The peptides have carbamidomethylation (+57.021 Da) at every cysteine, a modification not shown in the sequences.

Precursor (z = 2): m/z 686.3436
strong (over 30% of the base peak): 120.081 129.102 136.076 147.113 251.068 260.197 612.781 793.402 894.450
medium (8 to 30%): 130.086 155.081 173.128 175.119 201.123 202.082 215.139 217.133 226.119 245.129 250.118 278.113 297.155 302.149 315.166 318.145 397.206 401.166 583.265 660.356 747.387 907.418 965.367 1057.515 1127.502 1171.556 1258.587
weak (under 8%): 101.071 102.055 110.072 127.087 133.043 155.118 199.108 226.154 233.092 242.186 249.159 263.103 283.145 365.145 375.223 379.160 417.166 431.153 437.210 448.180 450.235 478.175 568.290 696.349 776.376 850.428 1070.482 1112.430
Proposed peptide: ISNYTPQMYVR [firm]
Monoisotopic mass: 1370.6653 Da
Cleavages seen: 8 of 10
Observed mass: 1370.673 Da
Order not fixed by the main ion series: M8-V10
Explained peaks: y6 793.402 | immonium Y 136.076 | y7 894.450 | y1 175.119 | b2 201.123 | y8 1057.515 | a2 173.128 | y10 1258.587 | y9 1171.556 | b3 315.166 | b3-18 297.155 | y6^2+ 397.206 | int SNY 365.145 | y4 568.290 | immonium Q 101.071 | y6-17 776.376 | y5 696.349 | int NYT 379.160

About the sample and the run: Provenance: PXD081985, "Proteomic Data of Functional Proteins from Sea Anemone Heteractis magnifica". Proteins of the sea anemone Heteractis magnifica tentacle and column were profiled by integrating transcriptome and shotgun proteomics to catalogue venom and functional protein families. This deposit holds tissue proteome runs; the tissues were compared descriptively. Experimental condition: organism: Heteractis magnifica; material: tentacle tissue. Protein digestion was performed with trypsin. Tandem mass spectra were obtained on Q Exactive by means of HCD fragmentation.